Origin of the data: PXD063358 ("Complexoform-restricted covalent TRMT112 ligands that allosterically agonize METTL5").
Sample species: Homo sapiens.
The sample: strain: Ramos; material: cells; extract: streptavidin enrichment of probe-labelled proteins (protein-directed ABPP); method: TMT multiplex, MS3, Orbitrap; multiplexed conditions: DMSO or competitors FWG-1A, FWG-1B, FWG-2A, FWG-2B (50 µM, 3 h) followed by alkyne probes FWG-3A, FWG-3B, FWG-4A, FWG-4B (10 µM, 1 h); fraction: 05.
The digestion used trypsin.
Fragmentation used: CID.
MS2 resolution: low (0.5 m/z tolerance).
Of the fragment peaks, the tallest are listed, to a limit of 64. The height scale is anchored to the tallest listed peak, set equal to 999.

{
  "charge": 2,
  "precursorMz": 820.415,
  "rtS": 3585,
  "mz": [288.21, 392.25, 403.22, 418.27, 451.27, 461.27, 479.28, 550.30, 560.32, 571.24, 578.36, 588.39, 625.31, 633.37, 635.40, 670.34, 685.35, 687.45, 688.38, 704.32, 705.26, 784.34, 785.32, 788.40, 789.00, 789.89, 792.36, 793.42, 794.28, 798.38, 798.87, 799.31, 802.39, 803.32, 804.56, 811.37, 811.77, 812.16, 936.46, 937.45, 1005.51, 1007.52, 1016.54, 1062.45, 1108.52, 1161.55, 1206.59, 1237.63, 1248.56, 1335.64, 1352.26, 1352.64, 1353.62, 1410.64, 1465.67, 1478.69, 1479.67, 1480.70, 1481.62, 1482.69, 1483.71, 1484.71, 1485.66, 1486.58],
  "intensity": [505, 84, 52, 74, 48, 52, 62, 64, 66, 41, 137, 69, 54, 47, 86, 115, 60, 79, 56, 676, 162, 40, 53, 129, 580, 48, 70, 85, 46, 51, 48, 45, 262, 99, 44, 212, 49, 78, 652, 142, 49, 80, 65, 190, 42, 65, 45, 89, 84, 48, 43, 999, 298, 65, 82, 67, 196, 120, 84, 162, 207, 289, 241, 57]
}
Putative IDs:
  [+304.2071]-SSVGWDATEDLR: almost certain, 99%
Monoisotopic mass: 1638.8174 Da; Bond coverage: 10 of 11; Order not fixed by the main ion series: W5-D6
Annotated peaks:
ion	m/z
y2	288.21
b1	392.25
y3	403.22
a2	451.27
b2-H2O	461.27
b2	479.28
a3	550.30
b3-H2O	560.32
b3	578.36
y5	633.37
b4	635.40
y6	704.32
y6 isotope	705.26
a5	793.42
y7-NH3	802.39
y7-NH3 isotope	803.32
precursor-H2O^2+	811.37
b6	936.46
b6 isotope	937.45
y8	1005.51
b7	1007.52
y9	1062.45
b8	1108.52
y10	1161.55
b9	1237.63
y11	1248.56
b10-NH3	1335.64
b10	1352.64
b10 isotope	1353.62
b11	1465.67